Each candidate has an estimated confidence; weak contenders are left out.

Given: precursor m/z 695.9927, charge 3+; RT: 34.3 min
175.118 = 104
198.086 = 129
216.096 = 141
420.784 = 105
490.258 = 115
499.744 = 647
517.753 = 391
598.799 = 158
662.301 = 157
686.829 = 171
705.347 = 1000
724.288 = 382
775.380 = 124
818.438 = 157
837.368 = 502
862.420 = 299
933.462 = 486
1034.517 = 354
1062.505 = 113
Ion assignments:
y1: 175.118
y4: 490.258
y6: 705.347
y7: 818.438
y9: 1034.517
y9^2: 517.753
b6: 724.288
b7: 837.368
int SQ-18: 198.086
int SQ: 216.096
Peptide matches:
- DLHDENLSQDTLSQESVR, 90%
Elemental formula: C84H136N26O36; Calculated mass: 2084.9611 Da; Bond coverage: 7 of 17; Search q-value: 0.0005; Protein's organism: Xenopus laevis; Order taken from the database: D1-N6, S8-Q9, D10-T11, S13-Q14, E15-V17

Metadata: organism=Xenopus laevis. Digestion was done with trypsin. MS/MS acquired on Q Exactive Plus.